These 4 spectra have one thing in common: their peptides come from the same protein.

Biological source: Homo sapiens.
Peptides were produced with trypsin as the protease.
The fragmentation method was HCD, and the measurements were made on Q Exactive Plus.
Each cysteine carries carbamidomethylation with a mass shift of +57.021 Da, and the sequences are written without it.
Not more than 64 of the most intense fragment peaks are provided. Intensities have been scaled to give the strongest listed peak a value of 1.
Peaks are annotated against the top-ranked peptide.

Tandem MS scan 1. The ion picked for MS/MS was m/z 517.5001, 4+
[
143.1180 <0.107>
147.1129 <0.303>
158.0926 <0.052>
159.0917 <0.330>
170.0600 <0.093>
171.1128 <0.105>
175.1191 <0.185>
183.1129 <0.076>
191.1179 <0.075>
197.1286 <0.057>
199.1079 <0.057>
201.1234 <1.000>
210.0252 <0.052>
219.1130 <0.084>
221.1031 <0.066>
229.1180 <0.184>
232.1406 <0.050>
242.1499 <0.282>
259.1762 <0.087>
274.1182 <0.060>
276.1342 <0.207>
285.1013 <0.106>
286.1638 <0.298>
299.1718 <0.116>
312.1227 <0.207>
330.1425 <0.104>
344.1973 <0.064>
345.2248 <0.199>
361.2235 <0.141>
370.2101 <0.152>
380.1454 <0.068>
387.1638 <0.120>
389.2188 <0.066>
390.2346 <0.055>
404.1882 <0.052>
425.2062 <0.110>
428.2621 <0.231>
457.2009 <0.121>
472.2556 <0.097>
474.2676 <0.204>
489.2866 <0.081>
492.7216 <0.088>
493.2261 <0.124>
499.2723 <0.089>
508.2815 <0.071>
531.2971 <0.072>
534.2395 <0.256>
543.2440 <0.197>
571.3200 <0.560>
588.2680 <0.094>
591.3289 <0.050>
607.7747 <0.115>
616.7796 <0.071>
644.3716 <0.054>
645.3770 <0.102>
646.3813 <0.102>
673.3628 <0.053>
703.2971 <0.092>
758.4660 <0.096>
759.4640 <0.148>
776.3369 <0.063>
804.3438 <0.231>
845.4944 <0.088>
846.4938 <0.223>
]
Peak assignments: 175.1191 (y1), 345.2248 (y3), 474.2676 (y4), 571.3200 (y5), 286.1638 (y5++), 285.1013 (b2), 776.3369 (b7), 457.2009 (b8++), 492.7216 (b9++), 543.2440 (b10++), 616.7796 (b11++), 158.0926 (y1-NH3), 221.1031 (b2-CH4SO), 534.2395 (b10-H2O++), 607.7747 (b11-H2O++)
Peptide call: M[Oxidation]HATGYVHATFYTPEGLR
Probability: 0.99

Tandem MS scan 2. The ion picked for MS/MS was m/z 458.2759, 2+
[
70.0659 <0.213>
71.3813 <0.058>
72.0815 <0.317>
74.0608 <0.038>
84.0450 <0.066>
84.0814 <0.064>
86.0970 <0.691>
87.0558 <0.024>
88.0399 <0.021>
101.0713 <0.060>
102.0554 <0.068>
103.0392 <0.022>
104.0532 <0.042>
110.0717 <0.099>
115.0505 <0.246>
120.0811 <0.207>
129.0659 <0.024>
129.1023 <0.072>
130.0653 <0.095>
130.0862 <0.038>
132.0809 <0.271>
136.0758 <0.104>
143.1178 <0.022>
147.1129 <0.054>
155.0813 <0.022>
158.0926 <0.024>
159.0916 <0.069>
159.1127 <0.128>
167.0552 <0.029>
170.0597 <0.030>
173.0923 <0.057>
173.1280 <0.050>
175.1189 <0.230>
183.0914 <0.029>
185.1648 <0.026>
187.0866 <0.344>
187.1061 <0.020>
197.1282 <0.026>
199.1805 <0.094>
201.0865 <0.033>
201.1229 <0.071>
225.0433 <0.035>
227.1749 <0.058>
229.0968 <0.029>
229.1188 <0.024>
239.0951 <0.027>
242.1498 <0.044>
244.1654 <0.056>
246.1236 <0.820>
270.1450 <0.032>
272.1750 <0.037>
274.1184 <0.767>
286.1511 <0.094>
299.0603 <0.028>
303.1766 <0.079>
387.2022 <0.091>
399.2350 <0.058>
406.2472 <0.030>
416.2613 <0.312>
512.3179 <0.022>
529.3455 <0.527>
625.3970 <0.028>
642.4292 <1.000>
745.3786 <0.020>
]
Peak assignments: 175.1189 (y1), 303.1766 (y2), 416.2613 (y3), 529.3455 (y4), 642.4292 (y5), 274.1184 (b2), 387.2022 (b3), 158.0926 (y1-NH3), 286.1511 (y2-NH3), 399.2350 (y3-NH3), 512.3179 (y4-NH3), 625.3970 (y5-NH3), 406.2472 (y6-NH3++), 246.1236 (a2), 199.1805 (int. LI-CO), 227.1749 (int. LI), 242.1498 (int. IQ), 84.0450 (Imm-Q-NH3), 86.0970 (Imm-L/I), 101.0713 (Imm-Q), 159.0916 (Imm-W)
Peptide call: SWLIIQR
Probability: 0.99

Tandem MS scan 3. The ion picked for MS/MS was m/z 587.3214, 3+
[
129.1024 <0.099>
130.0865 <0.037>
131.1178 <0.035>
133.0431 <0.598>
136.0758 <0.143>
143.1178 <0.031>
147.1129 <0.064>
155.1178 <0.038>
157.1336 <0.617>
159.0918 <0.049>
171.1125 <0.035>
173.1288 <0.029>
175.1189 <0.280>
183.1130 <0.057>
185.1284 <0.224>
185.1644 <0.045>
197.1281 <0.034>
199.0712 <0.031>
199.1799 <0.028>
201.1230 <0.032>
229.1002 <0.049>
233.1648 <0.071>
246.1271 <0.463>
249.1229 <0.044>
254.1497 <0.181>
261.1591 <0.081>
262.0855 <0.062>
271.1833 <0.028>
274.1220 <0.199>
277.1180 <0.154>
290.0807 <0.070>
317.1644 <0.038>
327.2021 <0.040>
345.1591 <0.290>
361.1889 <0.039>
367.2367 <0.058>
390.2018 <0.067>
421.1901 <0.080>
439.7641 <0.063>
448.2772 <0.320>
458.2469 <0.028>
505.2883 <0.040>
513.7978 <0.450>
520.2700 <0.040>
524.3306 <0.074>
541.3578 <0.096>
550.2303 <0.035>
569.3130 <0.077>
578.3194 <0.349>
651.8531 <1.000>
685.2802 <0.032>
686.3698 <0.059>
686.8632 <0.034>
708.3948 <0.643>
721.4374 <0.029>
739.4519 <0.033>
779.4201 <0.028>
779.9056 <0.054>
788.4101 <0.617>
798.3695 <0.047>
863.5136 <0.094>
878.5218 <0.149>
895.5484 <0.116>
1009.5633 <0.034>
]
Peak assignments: 175.1189 (y1), 541.3578 (y4), 271.1833 (y4++), 895.5484 (y8), 448.2772 (y8++), 513.7978 (y9++), 578.3194 (y10++), 651.8531 (y11++), 708.3948 (y12++), 788.4101 (y13++), 185.1284 (b2), 345.1591 (b3), 458.2469 (b4), 524.3306 (y4-NH3), 878.5218 (y8-NH3), 439.7641 (y8-NH3++), 1009.5633 (y9-NH3), 505.2883 (y9-NH3++), 569.3130 (y10-H2O++), 157.1336 (a2), 317.1644 (a3), 197.1281 (int. VP), 229.1002 (int. MP), 233.1648 (int. LF-CO), 246.1271 (int. LC-CO), 249.1229 (int. FE-CO), 254.1497 (int. GVP), 261.1591 (int. LF), 274.1220 (int. LC), 277.1180 (int. FE), 367.2367 (int. GVPL), 390.2018 (int. LFE), 421.1901 (int. CLF), 550.2303 (int. CLFE), 133.0431 (Imm-C(cam))
Peptide call: ALCLFEMPTGVPLRR
Probability: 0.99

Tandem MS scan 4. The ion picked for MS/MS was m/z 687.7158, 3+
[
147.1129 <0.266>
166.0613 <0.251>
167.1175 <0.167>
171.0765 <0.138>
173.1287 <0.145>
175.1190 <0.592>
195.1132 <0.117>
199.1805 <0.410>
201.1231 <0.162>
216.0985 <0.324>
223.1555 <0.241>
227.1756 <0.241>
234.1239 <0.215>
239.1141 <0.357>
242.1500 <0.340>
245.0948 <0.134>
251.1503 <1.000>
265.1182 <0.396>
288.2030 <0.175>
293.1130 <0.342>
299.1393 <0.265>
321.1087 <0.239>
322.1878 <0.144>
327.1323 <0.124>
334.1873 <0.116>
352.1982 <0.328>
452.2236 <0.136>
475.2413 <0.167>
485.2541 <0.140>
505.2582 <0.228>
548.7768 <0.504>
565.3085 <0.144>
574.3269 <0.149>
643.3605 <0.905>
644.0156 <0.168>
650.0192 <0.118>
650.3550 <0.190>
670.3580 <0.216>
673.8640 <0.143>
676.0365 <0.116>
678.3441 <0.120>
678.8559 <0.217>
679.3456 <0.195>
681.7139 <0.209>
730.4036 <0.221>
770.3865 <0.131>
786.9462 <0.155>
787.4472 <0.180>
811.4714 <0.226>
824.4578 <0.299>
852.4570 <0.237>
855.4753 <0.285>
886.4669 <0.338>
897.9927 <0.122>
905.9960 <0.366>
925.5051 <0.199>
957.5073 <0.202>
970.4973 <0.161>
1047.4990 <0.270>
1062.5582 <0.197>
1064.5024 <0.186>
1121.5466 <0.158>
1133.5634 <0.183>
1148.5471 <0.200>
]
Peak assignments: 175.1190 (y1), 475.2413 (y3), 824.4578 (y6), 925.5051 (y7), 1062.5582 (y8), 673.8640 (y11++), 730.4036 (y12++), 786.9462 (y13++), 855.4753 (y14++), 905.9960 (y15++), 650.0192 (y16+++), 251.1503 (b2), 352.1982 (b3), 670.3580 (y5-NH3), 334.1873 (b3-H2O), 223.1555 (a2), 681.7139 (precursor-H2O+++), 650.3550 (y16+++ M+1), 787.4472 (y13++ M+1)
Peptide call: LHTHLIGNIHTHLVHYR
Probability: 0.99

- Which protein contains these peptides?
  Diamine oxidase [copper-containing] (AOC1, P19801).

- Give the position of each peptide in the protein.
  SWLIIQR (199-205), ALCLFEMPTGVPLRR (415-429), MHATGYVHATFYTPEGLR (479-496), LHTHLIGNIHTHLVHYR (501-517).

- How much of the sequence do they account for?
  57 of 751 residues, which is 8%.